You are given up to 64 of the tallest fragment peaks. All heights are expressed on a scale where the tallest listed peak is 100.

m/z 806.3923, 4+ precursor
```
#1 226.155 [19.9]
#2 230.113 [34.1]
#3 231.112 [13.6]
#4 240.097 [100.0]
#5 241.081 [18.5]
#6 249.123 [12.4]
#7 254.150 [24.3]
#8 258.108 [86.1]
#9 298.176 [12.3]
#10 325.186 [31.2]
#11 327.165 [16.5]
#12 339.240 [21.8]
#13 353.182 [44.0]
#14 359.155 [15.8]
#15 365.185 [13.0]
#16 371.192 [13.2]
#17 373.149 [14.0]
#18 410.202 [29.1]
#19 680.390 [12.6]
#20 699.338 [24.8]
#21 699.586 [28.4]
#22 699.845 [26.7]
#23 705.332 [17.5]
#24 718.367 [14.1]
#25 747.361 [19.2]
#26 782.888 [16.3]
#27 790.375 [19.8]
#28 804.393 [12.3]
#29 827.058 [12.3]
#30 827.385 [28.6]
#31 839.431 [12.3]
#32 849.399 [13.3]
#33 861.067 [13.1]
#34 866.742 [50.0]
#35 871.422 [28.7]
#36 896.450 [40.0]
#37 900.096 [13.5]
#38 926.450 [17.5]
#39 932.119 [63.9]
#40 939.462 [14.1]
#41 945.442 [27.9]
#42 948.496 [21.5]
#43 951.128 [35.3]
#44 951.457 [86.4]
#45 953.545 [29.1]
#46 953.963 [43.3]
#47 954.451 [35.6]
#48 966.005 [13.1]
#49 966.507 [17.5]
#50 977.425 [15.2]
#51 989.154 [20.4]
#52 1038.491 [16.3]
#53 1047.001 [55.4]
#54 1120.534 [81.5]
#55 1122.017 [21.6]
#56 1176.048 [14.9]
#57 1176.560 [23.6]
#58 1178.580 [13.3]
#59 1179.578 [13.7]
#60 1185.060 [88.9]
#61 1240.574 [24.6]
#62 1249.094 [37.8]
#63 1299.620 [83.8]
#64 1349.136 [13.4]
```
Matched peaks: 365.185 = y3, 948.496 = y8, 1178.580 = y10, 718.367 = y12²⁺, 782.888 = y13²⁺, 839.431 = y14²⁺, 896.450 = y15²⁺, 953.963 = y16²⁺, 1047.001 = y17²⁺, 1120.534 = y18²⁺, 747.361 = y18³⁺, 1185.060 = y19²⁺, 790.375 = y19³⁺, 1249.094 = y20²⁺, 1299.620 = y21²⁺, 866.742 = y21³⁺, 1349.136 = y22²⁺, 932.119 = y23³⁺, 951.128 = y24³⁺, 258.108 = b2, 371.192 = b3, 945.442 = y16-NH3²⁺, 1038.491 = y17-NH3²⁺, 1176.048 = y19-H2O²⁺, 1176.560 = y19-NH3²⁺, 1240.574 = y20-NH3²⁺, 240.097 = b2-H2O, 241.081 = b2-NH3, 353.182 = b3-H2O, 410.202 = b4-H2O, 230.113 = a2, 254.150 = int GPV, 298.176 = int PVT, 359.155 = int TQE, 951.457 = y24³⁺ M+1, 1179.578 = y10 M+1
Putative peptide: EQLGPVTQEFWDNLEKETEGLRQEMSK via the M+1 peak
Confidence: good, 90%
PTMs: none; Calculated mass: 3220.5347 Da; From protein: Apolipoprotein A-I (APOA1, P02647); Location: 86-112; Protein's organism: Homo sapiens; Stretches of unproven order: E1-Q2, K16-E17, T18-E19, G20-E24, M25-K27

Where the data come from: Taxonomy: Homo sapiens. The enzyme used for digestion was trypsin. Precursor fragmentation: HCD.